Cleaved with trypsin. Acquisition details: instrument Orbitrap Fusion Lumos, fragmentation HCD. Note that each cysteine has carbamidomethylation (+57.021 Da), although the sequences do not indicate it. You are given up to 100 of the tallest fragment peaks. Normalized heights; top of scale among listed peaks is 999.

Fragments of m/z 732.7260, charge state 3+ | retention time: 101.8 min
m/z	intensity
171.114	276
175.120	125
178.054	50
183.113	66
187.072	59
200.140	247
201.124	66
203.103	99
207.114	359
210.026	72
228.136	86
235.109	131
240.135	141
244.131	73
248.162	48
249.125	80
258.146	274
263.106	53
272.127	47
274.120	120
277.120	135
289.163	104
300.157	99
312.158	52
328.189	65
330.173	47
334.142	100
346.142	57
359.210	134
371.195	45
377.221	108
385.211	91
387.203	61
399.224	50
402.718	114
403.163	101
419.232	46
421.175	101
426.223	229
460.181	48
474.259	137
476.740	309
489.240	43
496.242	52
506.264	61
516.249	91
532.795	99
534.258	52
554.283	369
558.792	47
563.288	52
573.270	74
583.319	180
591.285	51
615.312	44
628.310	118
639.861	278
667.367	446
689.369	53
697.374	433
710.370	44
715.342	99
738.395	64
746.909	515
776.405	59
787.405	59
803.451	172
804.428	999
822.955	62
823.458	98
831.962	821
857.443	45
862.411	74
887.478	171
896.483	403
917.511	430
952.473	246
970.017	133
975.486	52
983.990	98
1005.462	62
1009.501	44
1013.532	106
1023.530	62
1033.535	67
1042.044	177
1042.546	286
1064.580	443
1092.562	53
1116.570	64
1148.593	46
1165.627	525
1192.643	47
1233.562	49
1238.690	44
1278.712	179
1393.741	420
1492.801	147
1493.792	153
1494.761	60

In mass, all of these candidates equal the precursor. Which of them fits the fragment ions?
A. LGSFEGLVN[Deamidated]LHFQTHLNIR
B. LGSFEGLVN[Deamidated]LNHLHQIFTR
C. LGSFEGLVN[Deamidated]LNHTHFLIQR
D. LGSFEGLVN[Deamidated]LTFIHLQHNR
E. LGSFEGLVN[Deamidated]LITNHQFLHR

D (LGSFEGLVN[Deamidated]LTFIHLQHNR). Totals of matched b and y ions: 20 for A, 20 for B, 19 for C, 28 for D and 20 for E.

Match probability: 99%
Peak annotations: 175.120 [y1 +R], 289.163 [y2 +N], 426.223 [y3 +H], 554.283 [y4 +Q], 667.367 [y5 +L], 804.428 [y6 +H], 402.718 [y6²⁺], 917.511 [y7 +I], 1064.580 [y8 +F], 532.795 [y8²⁺], 1165.627 [y9 +T], 583.319 [y9²⁺], 1278.712 [y10 +L], 639.861 [y10²⁺], 1393.741 [y11 +N[Deamidated]], 697.374 [y11²⁺], 1492.801 [y12 +V], 746.909 [y12²⁺], 803.451 [y13²⁺ +L], 831.962 [y14²⁺ +G], 896.483 [y15²⁺ +E], 970.017 [y16²⁺ +F], 1013.532 [y17²⁺ +S], 1042.044 [y18²⁺ +G], 171.114 [b2 +LG], 258.146 [b3 +S], 534.258 [b5 +FE], 591.285 [b6 +G], 787.405 [y6-NH3], 1148.593 [y9-NH3], 738.395 [y12-NH3²⁺], 822.955 [y14-H2O²⁺], 887.478 [y15-H2O²⁺], 1033.535 [y18-NH3²⁺], 240.135 [b3-H2O], 387.203 [b4-H2O], 516.249 [b5-H2O], 573.270 [b6-H2O], 506.264 [a5], 563.288 [a6], 187.072 [int EG], 207.114 [int SF-CO], 235.109 [int SF], 249.125 [int TF], 277.120 [int FE], 300.157 [int EGL], 328.189 [int LVN[Deamidated]], 334.142 [int FEG], 385.211 [int GLVN[Deamidated]], 399.224 [int EGLV], 421.175 [int GSFE], 823.458 [y14-H2O²⁺+i], 1042.546 [y18²⁺+i], 1493.792 [y12+i]